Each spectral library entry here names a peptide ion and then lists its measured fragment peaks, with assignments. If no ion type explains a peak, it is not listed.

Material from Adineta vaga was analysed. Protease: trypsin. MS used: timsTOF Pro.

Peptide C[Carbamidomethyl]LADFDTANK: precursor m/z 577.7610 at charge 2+
994.486/1171 [y9];
976.476/359 [y9-H2O];
881.401/10000 [y8];
823.328/188 [b7];
810.364/3667 [y7];
793.337/379 [y7-NH3];
792.355/333 [y7-H2O];
722.284/198 [b6];
695.337/2717 [y6];
607.256/177 [b5];
548.268/1154 [y5];
530.256/349 [y5-H2O];
479.177/287 [DFDT internal];
460.187/966 [b4];
449.168/406 [ADFD internal];
433.242/1115 [y4];
378.133/263 [DFD internal];
345.160/627 [b3];
332.194/653 [y3];
274.122/611 [b2];
261.156/412 [y2];
246.128/3025 [a2]
ID confidence: 0.99

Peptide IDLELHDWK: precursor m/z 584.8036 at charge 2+
1168.600/4468 [precursor];
1055.516/10000 [y8];
1037.510/477 [y8-H2O];
1022.508/1060 [b8];
940.488/6333 [y7];
836.417/3474 [b7];
827.404/5684 [y6];
809.395/1252 [y6-H2O];
721.392/956 [b6];
698.365/5366 [y5];
567.272/709 [y4-H2O];
528.763/1387 [y8 2+ isotope];
528.264/1173 [y8 2+];
495.220/2186 [ELHD internal];
471.240/392 [b4];
470.749/1604 [y7 2+];
448.218/1505 [y3];
439.173/941 [HDW internal];
366.175/1212 [LHD internal];
358.161/1083 [DLE internal];
342.203/1312 [b3];
333.192/1807 [y2];
316.168/363 [y2-NH3];
253.094/678 [HD internal];
229.119/789 [b2]
ID confidence: 0.99